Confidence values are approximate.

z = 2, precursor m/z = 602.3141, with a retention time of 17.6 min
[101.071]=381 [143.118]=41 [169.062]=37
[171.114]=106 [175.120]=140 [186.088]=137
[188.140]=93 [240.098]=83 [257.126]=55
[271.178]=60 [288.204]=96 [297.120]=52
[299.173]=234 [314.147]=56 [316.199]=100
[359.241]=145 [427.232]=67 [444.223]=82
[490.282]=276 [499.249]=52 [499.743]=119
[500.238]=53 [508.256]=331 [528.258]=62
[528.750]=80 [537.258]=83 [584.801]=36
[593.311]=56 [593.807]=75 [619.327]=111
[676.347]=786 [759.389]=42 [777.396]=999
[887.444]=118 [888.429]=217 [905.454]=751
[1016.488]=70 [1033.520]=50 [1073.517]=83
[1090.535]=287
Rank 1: LGQQTGEMALR
Estimated confidence: near certain
Modified residues: none; Chemical formula: C49H86N16O17S; Monoisotopic mass: 1202.6078 Da; Bond coverage: 10 of 10; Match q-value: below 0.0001; From protein: Putative ABC transport system substrate-binding protein (SAMN02745219_02680, A0A1M6JRJ3); Measured neutral mass: 1202.614 Da; Order taken from the database: none
What each peak is:
ion	m/z
imm. Q	101.071
a2	143.118
b2	171.114
y1	175.120
GQ internal	186.088
QQ internal	257.126
a3	271.178
y2	288.204
b3	299.173
GQQ internal	314.147
y3	359.241
b4	427.232
y8-H2O++	444.223
y4	490.282
y9-H2O++	508.256
y10-NH3++	537.258
precursor-H2O++	593.311
precursor-H2O++ M+1	593.807
y5	619.327
y6	676.347
y7-H2O	759.389
y7	777.396
y8-H2O	887.444
y8-NH3	888.429
y8	905.454
y9-NH3	1016.488
y9	1033.520
y10-NH3	1073.517
y10	1090.535

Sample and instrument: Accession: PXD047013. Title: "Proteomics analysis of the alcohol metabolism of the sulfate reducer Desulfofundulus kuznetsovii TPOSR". The material is from Desulfofundulus sp. TPOSR. Sample details: strain: TPOSR (DSM 110707); genome: GCF_011393055.1; material: cells; treatment: lactate (20 mM) as electron donor; time: mid-exponential phase. Proteolysis: trypsin. Instrument: Orbitrap Exploris 480; fragmentation: HCD.